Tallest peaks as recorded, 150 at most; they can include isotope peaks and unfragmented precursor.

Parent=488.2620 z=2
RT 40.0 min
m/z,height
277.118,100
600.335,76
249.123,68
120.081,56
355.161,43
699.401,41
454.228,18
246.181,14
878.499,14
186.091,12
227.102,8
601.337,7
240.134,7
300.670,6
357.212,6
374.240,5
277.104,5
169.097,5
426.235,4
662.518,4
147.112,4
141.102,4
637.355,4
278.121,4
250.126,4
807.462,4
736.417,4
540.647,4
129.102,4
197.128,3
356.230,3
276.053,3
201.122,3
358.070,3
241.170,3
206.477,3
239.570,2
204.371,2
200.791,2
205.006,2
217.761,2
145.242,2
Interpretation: FEVPEQVK
Probability: 99%
Molecular formula: C45H70N10O14; Calculated monoisotopic mass: 974.5073 Da; Backbone bonds with an ion: 5 of 7; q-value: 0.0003; From protein: Periplasmic chaperone PpiD (THSYN_17745, A0A2K8UAK7); Position in protein: 222-229; Precursor neutral mass: 974.509 Da
What each peak is:
120.081	immonium F
129.102	y1-H2O
147.112	y1
197.128	VP internal
227.102	PE internal
246.181	y2
249.123	a2
250.126	a2 isotope
277.118	b2
278.121	b2 isotope
300.670	y5++
355.161	PEQ internal
356.230	y3-H2O
357.212	y3-NH3
374.240	y3
454.228	VPEQ internal
600.335	y5
601.337	y5 isotope
699.401	y6

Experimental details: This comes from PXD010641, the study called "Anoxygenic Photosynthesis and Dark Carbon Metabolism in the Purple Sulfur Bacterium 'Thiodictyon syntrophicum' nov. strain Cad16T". Sample source (organism): Candidatus Thiodictyon syntrophicum str. Cad16. Conditions of this sample: strain: Cad16T; genome: GCA_002813775.1; material: cells from in situ dialysis bag culture; medium: autotrophic Pfennig's medium II; setting: Lake Cadagno chemocline, in situ. The proteins were cleaved with trypsin. The fragmentation method was HCD, and the measurements were made on Q Exactive.